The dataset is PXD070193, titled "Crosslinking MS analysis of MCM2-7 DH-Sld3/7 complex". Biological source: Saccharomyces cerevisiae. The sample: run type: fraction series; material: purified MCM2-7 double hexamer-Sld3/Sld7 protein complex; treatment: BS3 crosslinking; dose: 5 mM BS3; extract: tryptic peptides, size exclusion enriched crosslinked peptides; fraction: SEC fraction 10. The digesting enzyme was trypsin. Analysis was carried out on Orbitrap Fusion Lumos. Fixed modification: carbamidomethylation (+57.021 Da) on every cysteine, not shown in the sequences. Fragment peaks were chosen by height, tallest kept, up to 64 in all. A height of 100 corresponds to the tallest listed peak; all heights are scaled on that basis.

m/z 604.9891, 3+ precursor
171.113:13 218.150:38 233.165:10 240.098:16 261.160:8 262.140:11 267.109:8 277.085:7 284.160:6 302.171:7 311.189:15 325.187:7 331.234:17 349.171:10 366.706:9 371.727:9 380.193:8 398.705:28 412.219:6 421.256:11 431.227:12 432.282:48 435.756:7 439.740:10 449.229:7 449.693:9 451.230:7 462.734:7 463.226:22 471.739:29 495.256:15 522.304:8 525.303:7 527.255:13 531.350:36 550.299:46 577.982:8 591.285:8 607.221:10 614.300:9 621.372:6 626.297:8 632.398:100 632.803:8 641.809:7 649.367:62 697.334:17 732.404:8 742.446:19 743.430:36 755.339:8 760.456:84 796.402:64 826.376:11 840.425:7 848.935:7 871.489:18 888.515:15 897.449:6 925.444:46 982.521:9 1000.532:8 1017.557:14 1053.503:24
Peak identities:
y2 +AK 218.150
y3 +I 331.234
y4 +T 432.282
y5 +V 531.350
y6 +T 632.398
y7 +Q 760.456
y8 +Q 888.515
y9 +E 1017.557
b2 +VA 171.113
b4 +IH 421.256
b5 +E 550.299
b6 +V 649.367
b6(2+) 325.187
b7 +M[Oxidation] 796.402
b7(2+) 398.705
b8 +E 925.444
b8(2+) 463.226
b9 +Q 1053.503
b9(2+) 527.255
b10(2+) +Q 591.285
b11(2+) +T 641.809
y7-18 742.446
y7-17 743.430
y7-18(2+) 371.727
y8-17 871.489
y8-18(2+) 435.756
y9-17 1000.532
y15-17(2+) 848.935
b7-64 732.404
b11-18(2+) 632.803
a5 522.304
a6 621.372
a8 897.449
int. HE 267.109
int. M[Oxidation]E 277.085
int. TVT-18 284.160
int. TVT 302.171
int. IHE 380.193
int. AIHE 451.230
Candidates, best first:
* VAIHEVM[Oxidation]EQQTVTIAK (confidence 99%)
Modified residues: oxidation on M7
Chemical formula: C78H133N21O26S
Mass error: +0.2 ppm
Explained intensity: 77%
From protein: DNA replication licensing factor MCM3 (MCM3, P24279)
Order taken from the database: V1-A2, I3-H4, A15-K16